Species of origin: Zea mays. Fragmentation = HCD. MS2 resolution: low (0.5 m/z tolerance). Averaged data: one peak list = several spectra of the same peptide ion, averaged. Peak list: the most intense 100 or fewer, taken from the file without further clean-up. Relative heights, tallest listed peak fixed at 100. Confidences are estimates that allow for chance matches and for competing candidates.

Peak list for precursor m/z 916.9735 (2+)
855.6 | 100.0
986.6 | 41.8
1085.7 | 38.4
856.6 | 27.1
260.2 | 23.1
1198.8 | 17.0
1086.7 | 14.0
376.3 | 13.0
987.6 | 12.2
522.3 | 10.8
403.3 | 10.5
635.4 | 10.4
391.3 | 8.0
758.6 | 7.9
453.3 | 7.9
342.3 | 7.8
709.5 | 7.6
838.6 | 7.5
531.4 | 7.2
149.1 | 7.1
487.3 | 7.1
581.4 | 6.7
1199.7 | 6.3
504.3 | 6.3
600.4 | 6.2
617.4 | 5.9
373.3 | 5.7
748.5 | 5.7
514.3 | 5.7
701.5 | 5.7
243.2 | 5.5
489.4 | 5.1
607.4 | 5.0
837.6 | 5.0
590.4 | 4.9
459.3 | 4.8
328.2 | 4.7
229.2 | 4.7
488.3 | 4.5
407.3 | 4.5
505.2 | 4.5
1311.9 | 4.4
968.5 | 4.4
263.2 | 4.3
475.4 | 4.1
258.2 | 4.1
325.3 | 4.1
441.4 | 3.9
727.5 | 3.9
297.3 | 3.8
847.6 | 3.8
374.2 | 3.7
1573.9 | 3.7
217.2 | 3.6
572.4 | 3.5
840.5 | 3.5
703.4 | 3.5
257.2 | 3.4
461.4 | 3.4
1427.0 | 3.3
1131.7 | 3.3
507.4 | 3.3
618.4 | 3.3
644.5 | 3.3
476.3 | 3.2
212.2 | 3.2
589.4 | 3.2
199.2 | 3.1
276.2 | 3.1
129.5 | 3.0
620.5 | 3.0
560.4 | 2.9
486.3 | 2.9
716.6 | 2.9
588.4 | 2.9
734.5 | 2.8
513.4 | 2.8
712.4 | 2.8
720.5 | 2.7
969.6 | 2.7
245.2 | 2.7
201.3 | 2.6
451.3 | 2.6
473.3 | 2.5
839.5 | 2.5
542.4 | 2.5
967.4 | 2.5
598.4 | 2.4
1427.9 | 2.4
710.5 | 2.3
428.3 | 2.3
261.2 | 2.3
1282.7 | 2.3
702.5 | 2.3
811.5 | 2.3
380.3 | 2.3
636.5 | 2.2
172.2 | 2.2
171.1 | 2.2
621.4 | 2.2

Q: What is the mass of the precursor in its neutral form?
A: Take the m/z, subtract 1.00728, multiply what remains by 2, and you get 1831.932 Da.

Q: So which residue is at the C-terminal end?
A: Lysine (K)

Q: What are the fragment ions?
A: 403.3 y(4), 531.4 y(5), 644.5 y(6), 701.5 y(7), 758.6 y(8), 855.6 y(9), 428.3 y(9)++, 986.6 y(10), 1085.7 y(11), 1198.8 y(12), 1311.9 y(13), 1573.9 y(15), 260.2 b(2), 407.3 b(3), 522.3 b(4), 635.4 b(5), 748.5 b(6), 847.6 b(7), 257.2 y(2)-H2O, 258.2 y(2)-NH3, 513.4 y(5)-H2O, 514.3 y(5)-NH3, 837.6 y(9)-H2O, 838.6 y(9)-NH3, 243.2 b(2)-NH3, 504.3 b(4)-H2O, 617.4 b(5)-H2O, 607.4 a(5), 720.5 a(6), 636.5 b(5) isotope, 702.5 y(7) isotope, 839.5 y(9)-NH3 isotope, 856.6 y(9) isotope, 987.6 y(10) isotope, 1086.7 y(11) isotope, 1199.7 y(12) isotope

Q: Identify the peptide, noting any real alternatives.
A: MQFDLIVMPGGLQGAQK (confidence 99%)

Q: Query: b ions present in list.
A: b2, b3, b4, b5, b6 and b7.

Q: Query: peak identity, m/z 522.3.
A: m/z 522.3 is b(4): the first 4 residues (MQFD), charge 1+.

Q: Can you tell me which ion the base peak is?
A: The ion y(9) accounts for m/z 855.6: the last 9 residues (PGGLQGAQK), charge 1+.